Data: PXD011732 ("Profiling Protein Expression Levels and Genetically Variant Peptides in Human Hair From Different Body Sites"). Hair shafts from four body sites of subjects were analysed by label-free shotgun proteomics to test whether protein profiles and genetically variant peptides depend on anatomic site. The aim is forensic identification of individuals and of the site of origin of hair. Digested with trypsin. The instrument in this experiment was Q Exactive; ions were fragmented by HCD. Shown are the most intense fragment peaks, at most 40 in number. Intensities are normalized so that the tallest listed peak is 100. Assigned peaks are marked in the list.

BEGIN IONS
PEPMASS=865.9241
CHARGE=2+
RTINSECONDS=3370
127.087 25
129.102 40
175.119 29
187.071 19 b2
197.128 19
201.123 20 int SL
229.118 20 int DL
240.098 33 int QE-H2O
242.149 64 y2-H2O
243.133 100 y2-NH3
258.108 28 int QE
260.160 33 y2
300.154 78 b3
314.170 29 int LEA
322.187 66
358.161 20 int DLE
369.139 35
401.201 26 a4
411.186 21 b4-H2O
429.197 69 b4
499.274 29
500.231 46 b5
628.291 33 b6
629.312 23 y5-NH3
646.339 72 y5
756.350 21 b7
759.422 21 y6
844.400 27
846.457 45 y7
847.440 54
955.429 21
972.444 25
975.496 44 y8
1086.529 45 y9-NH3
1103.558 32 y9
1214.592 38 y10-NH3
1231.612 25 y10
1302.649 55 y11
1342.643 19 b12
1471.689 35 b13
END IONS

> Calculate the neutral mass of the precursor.
M = (m/z − 1.00728) × 2 = 1729.834 Da.

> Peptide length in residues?
15 amino acid residues.

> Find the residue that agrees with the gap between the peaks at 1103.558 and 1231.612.
The interval measures 128.054 and matches glutamine (Q), residue mass 128.059.

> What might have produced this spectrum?
ADLEAQQESLKEEQL
Chance of being right: 0.99
Lower-ranked matches: none close